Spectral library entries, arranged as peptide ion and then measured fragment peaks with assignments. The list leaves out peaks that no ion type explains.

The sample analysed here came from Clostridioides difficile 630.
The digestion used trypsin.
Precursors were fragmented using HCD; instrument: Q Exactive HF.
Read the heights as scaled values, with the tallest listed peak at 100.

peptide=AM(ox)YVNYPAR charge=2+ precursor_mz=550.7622
882.447=100% [y7]
620.315=52% [y5]
219.080=46% [b2]
719.384=40% [y6]
343.209=21% [y3]
175.119=17% [y1]
155.082=17% [b2-CH4SO]
326.182=16% [y3-NH3]
136.076=16% [Imm-Y]
382.141=15% [b3]
506.273=15% [y4]
518.766=9% [precursor-CH4SO²⁺]
318.144=6% [b3-CH4SO]
603.289=5% [y5-NH3]
377.182=5% [YVN internal]
ID confidence: secure

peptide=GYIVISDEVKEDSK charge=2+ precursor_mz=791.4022
334.176=100% [b3]
1036.479=81% [y9]
1149.563=72% [y10]
221.092=45% [b2]
193.097=36% [a2]
1248.631=35% [y11]
433.248=34% [b4]
234.145=26% [y2]
606.310=24% [y5]
129.103=21% [y1-H2O]
185.165=17% [IV-CO internal]
136.076=17% [Imm-Y]
949.445=16% [y8]
213.160=15% [IV internal]
834.418=15% [y7]
147.113=14% [y1]
624.821=12% [y11²⁺]
705.377=12% [y6]
478.215=10% [y4]
405.249=10% [a4]
1348.672=8% [b12]
1018.476=8% [y9-H2O]
332.110=8% [SDE internal]
ID confidence: secure